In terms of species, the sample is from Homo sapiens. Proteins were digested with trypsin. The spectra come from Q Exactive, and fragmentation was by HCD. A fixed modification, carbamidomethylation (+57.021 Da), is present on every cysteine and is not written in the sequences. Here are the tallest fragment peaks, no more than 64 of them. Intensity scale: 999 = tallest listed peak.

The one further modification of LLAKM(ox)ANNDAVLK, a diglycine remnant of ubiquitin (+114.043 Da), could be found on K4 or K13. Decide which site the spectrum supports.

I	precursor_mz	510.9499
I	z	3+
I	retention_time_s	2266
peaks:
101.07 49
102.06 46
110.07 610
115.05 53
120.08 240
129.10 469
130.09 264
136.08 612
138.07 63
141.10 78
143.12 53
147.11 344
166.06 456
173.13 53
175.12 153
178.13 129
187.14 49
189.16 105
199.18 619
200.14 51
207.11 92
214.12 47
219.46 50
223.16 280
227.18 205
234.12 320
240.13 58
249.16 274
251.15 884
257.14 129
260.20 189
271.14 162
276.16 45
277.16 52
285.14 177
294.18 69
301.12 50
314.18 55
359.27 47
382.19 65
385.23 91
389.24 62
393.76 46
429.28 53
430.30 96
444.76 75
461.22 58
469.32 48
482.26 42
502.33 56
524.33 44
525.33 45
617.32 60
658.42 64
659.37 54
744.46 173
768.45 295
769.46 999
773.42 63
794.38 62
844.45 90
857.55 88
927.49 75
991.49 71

The modification must be on K4, not on K13, to fit y1 at 147.11, y2 at 260.20 and y4 at 430.30. The position is K4, as in LLAK(gg)M(ox)ANNDAVLK.

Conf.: 0.99
Fragment matches:
y1-H2O: 129.10
y1-NH3: 130.09
y1: 147.11
a2: 199.18
b2: 227.18
y2: 260.20
y3: 359.27
y4: 430.30
y10++: 617.32
y6: 659.37
y7: 773.42
y8: 844.45
y9-CH4SO: 927.49
y9: 991.49